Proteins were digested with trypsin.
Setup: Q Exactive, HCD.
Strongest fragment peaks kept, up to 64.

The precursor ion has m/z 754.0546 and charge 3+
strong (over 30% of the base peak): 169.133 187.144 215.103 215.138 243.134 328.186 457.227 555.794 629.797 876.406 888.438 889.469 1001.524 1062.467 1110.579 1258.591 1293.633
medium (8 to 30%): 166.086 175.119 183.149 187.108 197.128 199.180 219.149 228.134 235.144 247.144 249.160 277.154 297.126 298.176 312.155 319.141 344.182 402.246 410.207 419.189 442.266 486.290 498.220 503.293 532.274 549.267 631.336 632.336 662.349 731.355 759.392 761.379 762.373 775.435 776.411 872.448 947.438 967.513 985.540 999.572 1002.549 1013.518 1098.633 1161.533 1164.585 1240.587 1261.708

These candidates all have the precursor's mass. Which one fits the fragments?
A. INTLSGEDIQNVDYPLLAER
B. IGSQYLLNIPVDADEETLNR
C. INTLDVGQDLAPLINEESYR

Option B.

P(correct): 99%
Interpreted peaks: 1258.591 y(11) | 1062.467 y(9) | 629.797 y(11)(2+) | 889.469 b(8) | 876.406 y(7) | 761.379 y(6) | 947.438 y(8) | 312.155 internal PVD | 872.448 b(8)-NH3 | 175.119 y(1) | 662.349 b(6) | 632.336 y(5) | 1161.533 y(10) | 503.293 y(4) | 344.182 internal ETL | 985.540 b(9)-NH3 | 549.267 b(5) | 498.220 internal PVDAD | 775.435 b(7) | 1240.587 y(11)-H2O | 402.246 y(3)